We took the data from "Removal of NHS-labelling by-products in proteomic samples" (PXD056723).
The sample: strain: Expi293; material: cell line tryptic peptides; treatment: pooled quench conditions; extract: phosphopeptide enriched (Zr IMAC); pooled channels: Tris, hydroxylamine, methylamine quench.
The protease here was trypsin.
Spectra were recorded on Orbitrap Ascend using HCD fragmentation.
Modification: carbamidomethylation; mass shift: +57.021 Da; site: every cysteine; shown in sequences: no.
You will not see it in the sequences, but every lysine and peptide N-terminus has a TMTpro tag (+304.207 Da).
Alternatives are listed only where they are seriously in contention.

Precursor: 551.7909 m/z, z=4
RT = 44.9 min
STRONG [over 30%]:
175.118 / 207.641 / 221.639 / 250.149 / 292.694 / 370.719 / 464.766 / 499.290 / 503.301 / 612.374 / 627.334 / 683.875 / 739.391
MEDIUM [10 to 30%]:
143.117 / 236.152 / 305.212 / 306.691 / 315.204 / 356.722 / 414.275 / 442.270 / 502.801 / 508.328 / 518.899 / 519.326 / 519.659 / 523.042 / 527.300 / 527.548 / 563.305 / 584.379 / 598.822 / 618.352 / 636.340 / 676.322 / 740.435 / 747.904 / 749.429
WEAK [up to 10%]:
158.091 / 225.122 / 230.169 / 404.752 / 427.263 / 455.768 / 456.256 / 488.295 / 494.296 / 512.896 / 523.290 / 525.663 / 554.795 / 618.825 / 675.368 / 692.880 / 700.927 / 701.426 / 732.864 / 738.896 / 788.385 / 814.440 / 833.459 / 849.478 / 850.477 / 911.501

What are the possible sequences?
HGLQLGAQS(+79.97)PGRGTTLAR
Estimated confidence: 99%

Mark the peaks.
y1-NH3 at 158.091; y1 at 175.118; b1++ at 221.639; b2++ at 250.149; whole tag at 305.212; b3++ at 306.691; b4++ at 370.719; a1 at 414.275; b5++ at 427.263; b1 at 442.270; b6++ at 455.768; y9-NH3++ at 456.256; y9++ at 464.766; b2 at 499.290; parent-H3PO4++++ at 527.300; parent-H3PO4++++ isotope at 527.548; y11-H3PO4++ at 563.305; a3 at 584.379; y12-H3PO4++ at 598.822; b3 at 612.374; y6 at 618.352; y13-H3PO4++ at 627.334; y13++ at 676.322; y14-H3PO4++ at 683.875; y14++ at 732.864; b4 at 740.435; y15-H3PO4++ at 747.904; y15-NH3++ at 788.385; y8-NH3 at 814.440; y9-NH3 at 911.501

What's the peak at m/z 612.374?
What appears at m/z 612.374 is b3, namely the first 3 residues (HGL), charge 1+.

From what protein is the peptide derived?
Zinc finger protein 687 (ZNF687, Q8N1G0, Homo sapiens), residues 1049 to 1066.

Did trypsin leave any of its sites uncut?
1, located after R12.